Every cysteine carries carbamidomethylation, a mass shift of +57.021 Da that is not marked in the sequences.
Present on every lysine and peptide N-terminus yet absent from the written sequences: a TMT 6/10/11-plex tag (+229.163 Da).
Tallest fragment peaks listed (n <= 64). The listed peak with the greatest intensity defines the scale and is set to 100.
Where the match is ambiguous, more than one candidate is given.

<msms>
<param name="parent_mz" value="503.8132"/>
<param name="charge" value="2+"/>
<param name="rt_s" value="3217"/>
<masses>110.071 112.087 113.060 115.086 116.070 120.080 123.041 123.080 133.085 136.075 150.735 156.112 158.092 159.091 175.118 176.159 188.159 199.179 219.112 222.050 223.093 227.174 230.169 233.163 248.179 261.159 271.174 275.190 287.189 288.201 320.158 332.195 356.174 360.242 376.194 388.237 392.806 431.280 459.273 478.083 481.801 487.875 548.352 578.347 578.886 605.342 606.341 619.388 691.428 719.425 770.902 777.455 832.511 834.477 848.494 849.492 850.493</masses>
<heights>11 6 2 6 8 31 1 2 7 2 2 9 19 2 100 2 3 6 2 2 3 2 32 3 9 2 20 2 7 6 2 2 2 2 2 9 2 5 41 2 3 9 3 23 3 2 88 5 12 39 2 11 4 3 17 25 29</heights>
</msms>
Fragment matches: 175.118 = y1 +R | 288.201 = y2 +I | 548.352 = y4 +FI | 619.388 = y5 +A | 287.189 = b1 +G | 388.237 = b2 +T | 459.273 = b3 +A | 606.341 = b4 +F | 719.425 = b5 +I | 832.511 = b6 +I | 158.092 = y1-17 | 271.174 = y2-17 | 360.242 = a2 | 431.280 = a3 | 578.347 = a4 | 691.428 = a5 | 199.179 = int(II-28) | 219.112 = int(AF) | 227.174 = int(II) | 233.163 = int(FI-28) | 261.159 = int(FI) | 320.158 = int(TAF) | 332.195 = int(AFI) | 112.087 = imm(R-17) | 120.080 = imm(F) | 230.169 = intact tag
Potential peptides:
1) GTAFIIR | 0.99
Modifications: only the fixed ones; Bond coverage: 6 of 6; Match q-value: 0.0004; Protein: Cation-independent mannose-6-phosphate receptor (Igf2r, Q07113); Measured neutral mass: 1005.612 Da

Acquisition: The sample material stems from Mus musculus. Conditions of this sample: material: CD4+ T cell blasts; extract: streptavidin affinity purification; mixed: p110δ-AviTag vs control pull-down, unstimulated vs TCR-stimulated. Proteins were proteolysed with trypsin. Spectra from Q Exactive Plus, fragmentation method HCD.